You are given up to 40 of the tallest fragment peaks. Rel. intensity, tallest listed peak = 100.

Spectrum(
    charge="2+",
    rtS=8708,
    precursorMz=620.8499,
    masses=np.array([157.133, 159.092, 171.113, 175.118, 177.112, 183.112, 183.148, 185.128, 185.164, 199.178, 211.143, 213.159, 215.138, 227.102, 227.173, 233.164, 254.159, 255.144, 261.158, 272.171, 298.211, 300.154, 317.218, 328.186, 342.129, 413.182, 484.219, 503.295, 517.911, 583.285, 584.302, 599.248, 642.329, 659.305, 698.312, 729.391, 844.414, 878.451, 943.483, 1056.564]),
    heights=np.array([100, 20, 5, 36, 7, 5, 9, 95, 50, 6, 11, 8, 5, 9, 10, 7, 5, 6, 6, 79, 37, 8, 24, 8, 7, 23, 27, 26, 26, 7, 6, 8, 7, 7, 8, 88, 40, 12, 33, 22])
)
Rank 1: ALLVDPEWAVK, 99%
PTMs: none | Chemical formula: C59H93N13O16 | Precursor error: -0.9 ppm | Bond coverage: 6 of 10 | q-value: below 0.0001 | Species: Pseudomonas aeruginosa | Order not fixed by the main ion series: A1-L2, P6-E7, A9-K11
What each peak is:
m/z 157.133: a2
m/z 185.128: b2
m/z 729.391: y6
m/z 185.164: int. LV-CO
m/z 844.414: y7
m/z 298.211: b3
m/z 943.483: y8
m/z 484.219: int. PEWA
m/z 503.295: y4
m/z 317.218: y3
m/z 413.182: int. PEW
m/z 1056.564: y9
m/z 159.092: immonium W
m/z 227.173: int. LL
m/z 227.102: int. PE
m/z 213.159: int. LV
m/z 328.186: int. LVD
m/z 583.285: int. PEWAV
m/z 342.129: int. DPE
m/z 199.178: int. LL-CO
m/z 171.113: int. AV

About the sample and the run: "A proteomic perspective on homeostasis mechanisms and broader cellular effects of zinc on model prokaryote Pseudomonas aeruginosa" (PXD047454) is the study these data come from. Sample species: Pseudomonas aeruginosa PAO1. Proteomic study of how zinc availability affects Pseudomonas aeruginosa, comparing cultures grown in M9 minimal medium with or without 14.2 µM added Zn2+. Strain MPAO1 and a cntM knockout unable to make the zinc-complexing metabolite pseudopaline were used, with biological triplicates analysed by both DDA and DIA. Proteolysis: trypsin. Spectrometer: Q Exactive.